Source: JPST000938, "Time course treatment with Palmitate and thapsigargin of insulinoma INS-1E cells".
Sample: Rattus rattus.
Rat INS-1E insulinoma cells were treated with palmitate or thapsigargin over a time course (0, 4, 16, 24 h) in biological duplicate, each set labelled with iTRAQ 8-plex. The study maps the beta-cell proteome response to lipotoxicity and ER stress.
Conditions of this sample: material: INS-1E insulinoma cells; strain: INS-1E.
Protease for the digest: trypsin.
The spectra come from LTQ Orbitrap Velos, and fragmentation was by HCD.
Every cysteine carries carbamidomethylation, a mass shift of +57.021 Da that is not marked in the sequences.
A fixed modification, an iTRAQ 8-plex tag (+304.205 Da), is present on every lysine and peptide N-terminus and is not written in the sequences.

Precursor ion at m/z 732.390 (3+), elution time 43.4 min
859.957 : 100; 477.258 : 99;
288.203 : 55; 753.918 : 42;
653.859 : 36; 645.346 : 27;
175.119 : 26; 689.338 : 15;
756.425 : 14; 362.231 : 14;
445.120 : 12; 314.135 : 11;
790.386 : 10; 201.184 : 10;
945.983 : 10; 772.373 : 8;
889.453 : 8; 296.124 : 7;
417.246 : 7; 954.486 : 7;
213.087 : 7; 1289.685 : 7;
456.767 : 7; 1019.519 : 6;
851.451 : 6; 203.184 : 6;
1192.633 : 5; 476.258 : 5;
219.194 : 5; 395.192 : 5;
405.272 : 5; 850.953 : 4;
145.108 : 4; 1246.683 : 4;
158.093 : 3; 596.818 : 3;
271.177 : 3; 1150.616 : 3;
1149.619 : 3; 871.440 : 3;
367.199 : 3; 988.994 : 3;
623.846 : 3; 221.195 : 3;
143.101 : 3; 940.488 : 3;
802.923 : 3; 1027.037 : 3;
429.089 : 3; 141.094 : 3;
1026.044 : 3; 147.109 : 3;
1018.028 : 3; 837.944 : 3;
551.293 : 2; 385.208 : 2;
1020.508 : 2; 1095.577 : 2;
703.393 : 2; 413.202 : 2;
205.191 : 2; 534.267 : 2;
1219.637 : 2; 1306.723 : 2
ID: GDPDTVPPAERPLEELR
Chance of being right: 99%
Mods: only the fixed ones
Elemental formula: C88[13C]7H155N26[15N]O32
Theoretical neutral mass: 2194.1537 Da
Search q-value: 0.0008
Observed mass: 2194.148 Da
Order not shown by the fragments: P3-D4, P7-E10, P12-E14
Marked peaks: 158.093 is y1-NH3 | 175.119 is y1 | 213.087 is internal DP | 271.177 is y2-NH3 | 288.203 is y2 | 296.124 is internal PDT-H2O | 314.135 is internal PDT | 362.231 is b1 | 395.192 is internal PPAE | 413.202 is internal PDTV | 417.246 is y3 | 456.767 is y7 2+ | 477.258 is b2 | 551.293 is internal PPAER | 596.818 is y10-NH3 2+ | 645.346 is y11-NH3 2+ | 653.859 is y11 2+ | 689.338 is b4 | 703.393 is y12 2+ | 753.918 is y13 2+ | 756.425 is y6 | 772.373 is b5-H2O | 790.386 is b5 | 802.923 is y14-NH3 2+ | 850.953 is y15-H2O 2+ | 851.451 is y15-NH3 2+ | 859.957 is y15 2+ | 871.440 is b6-H2O | 889.453 is b6 | 954.486 is b15 2+ | 1095.577 is y9-NH3 | 1192.633 is y10-NH3 | 1289.685 is y11-NH3